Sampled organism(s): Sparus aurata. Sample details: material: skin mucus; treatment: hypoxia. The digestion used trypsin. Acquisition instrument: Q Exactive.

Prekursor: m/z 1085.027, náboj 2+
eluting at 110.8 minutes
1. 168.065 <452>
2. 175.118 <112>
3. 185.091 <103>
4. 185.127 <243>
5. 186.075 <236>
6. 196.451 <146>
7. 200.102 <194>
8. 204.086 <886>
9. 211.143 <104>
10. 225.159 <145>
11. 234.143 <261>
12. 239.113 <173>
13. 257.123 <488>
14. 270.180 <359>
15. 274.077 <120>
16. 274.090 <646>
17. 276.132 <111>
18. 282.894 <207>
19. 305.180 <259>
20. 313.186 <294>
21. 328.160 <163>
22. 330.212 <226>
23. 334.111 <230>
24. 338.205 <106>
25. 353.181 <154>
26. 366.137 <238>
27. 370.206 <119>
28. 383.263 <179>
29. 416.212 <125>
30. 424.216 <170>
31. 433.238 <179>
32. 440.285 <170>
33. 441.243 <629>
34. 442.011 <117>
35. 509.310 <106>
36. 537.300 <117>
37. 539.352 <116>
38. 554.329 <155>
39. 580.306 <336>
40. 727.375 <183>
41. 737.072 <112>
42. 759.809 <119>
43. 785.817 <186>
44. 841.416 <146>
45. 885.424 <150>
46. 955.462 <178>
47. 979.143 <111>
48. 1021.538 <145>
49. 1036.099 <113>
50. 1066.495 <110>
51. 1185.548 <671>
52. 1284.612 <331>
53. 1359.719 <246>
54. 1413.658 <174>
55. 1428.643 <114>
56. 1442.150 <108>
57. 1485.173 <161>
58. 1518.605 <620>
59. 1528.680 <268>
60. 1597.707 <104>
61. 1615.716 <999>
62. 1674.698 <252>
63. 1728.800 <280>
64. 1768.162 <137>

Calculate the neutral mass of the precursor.
2168.039 Da, obtained as 2 × (m/z − 1.00728).

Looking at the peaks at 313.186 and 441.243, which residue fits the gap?
It works out to 128.057, which fits glutamine (Q) (residue mass 128.059).

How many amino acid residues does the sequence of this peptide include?
Peptide length = 19 residues.

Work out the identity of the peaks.
ion	m/z
y2	234.143
y3	305.180
y4	433.238
y5	580.306
y6	727.375
y7	841.416
y8	955.462
y10	1185.548
y11	1284.612
y12	1413.658
y13	1528.680
y14	1615.716
y15	1728.800
b2	185.127
b3	313.186
b4	441.243
b5	554.329
b8	885.424
y4-NH3	416.212
y9-H2O	1066.495
y14-H2O	1597.707
b4-NH3	424.216
b5-NH3	537.300
internal AQ	200.102
internal QQ	257.123
internal FQ	276.132
internal AQQ	328.160
internal QQI	370.206

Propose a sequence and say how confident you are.
#1 LAQQISDEVTENNFFQASK - very strong, 99%

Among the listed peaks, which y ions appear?
y2, y3, y4, y5, y6, y7, y8, y10, y11, y12, y13, y14 and y15.